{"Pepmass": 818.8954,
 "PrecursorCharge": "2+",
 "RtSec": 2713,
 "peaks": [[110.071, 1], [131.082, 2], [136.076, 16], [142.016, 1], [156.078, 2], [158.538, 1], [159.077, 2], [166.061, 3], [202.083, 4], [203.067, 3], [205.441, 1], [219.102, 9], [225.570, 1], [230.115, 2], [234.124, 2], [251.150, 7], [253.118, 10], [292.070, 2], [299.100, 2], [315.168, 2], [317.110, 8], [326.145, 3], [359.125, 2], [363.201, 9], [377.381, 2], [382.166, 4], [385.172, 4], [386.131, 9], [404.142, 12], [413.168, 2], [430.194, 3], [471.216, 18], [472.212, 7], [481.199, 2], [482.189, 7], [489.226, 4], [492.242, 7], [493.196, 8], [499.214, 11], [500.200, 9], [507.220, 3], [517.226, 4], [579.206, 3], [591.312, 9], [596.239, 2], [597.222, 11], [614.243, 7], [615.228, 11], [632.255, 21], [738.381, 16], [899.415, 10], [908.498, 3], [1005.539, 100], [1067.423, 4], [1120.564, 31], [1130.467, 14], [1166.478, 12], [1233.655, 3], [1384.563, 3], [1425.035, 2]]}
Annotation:
  363.201 y3
  492.242 y4
  591.312 y5
  738.381 y6
  908.498 y8
  1005.539 y9
  1120.564 y10
  1233.655 y11
  203.067 b2
  317.110 b3
  404.142 b4
  517.226 b5
  632.255 b6
  899.415 b9
  299.100 b3-H2O
  386.131 b4-H2O
  499.214 b5-H2O
  500.200 b5-NH3
  614.243 b6-H2O
  615.228 b6-NH3
  202.083 internal NS
  315.168 internal NSL
  430.194 internal DNSL
Candidates, best first: {"SDNSLDPGLFVESTR": "99%"}
Precursor mass error: +1.4 ppm | Organism: Homo sapiens

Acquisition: This sample is of Homo sapiens origin. Frag. method: HCD.